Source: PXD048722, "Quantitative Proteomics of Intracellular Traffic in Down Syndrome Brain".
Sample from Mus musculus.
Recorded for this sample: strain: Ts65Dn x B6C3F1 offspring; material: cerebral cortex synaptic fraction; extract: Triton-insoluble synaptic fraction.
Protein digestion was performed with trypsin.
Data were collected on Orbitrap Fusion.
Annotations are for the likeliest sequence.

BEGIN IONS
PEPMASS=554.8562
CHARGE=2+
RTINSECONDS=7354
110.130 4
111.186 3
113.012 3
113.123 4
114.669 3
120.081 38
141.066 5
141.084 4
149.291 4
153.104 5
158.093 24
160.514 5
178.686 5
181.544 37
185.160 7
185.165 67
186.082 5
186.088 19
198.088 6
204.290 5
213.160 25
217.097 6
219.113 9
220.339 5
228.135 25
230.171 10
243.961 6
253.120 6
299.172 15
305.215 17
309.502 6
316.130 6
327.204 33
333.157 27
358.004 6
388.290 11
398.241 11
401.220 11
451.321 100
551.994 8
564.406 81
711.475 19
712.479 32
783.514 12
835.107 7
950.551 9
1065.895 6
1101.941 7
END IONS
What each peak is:
451.321,y1
564.406,y2
711.475,y3
213.160,b2
327.204,b3
398.241,b4
185.165,a2
158.093,int. NA-CO
186.088,int. NA
219.113,int. AF
228.135,int. LN
299.172,int. LNA
333.157,int. NAF
120.081,imm(F)
305.215,intact tag
Likeliest peptide: VLNAFLK(tmtpro)
ID confidence: very likely, 95%
Calculated monoisotopic mass: 1107.6977 Da; Protein match: Nesprin-1 (Syne1, Q6ZWR6); Location: 974-980; Organism: Mus musculus; Neutral mass: 1107.698 Da; Order not shown by the fragments: V1-L2